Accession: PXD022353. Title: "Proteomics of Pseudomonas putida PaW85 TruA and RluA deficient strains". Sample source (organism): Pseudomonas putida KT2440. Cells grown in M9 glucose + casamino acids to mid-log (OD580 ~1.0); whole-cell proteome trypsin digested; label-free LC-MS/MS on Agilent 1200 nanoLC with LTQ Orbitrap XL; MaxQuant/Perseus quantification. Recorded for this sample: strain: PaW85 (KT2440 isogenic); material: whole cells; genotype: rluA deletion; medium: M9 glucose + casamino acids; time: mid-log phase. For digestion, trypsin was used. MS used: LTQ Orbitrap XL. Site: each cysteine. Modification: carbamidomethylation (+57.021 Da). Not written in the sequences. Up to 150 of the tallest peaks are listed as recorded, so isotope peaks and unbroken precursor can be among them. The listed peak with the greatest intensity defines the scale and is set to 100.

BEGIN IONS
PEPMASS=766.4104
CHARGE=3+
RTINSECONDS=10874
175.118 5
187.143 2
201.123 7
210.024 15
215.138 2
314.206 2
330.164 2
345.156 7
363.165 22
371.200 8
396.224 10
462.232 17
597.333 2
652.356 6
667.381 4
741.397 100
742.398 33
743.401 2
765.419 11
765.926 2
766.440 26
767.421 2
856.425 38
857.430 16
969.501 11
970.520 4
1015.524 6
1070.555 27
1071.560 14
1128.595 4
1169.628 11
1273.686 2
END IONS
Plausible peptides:
1. FSQVPVAQSALVTLDPNNGAIR (90%)
Mods: none
Matched intensity: 82%
Precursor neutral mass: 2296.209 Da
Order taken from the database: F1-Q3, P5-A10, P16-I21
Ion assignments:
175.118	y1 +R
741.397	y7
371.200	y7^2
856.425	y8 +D
969.501	y9 +L
1070.555	y10 +T
1169.628	y11 +V
363.165	b3 +FSQ
462.232	b4 +V
1015.524	b10
1128.595	b11 +L
345.156	b3-H2O
187.143	internal TL-CO
201.123	internal VT
215.138	internal TL
314.206	internal LVT
330.164	internal TLD
396.224	internal PVAQ
742.398	y7 13C
743.401	y7 13C2
857.430	y8 13C
1071.560	y10 13C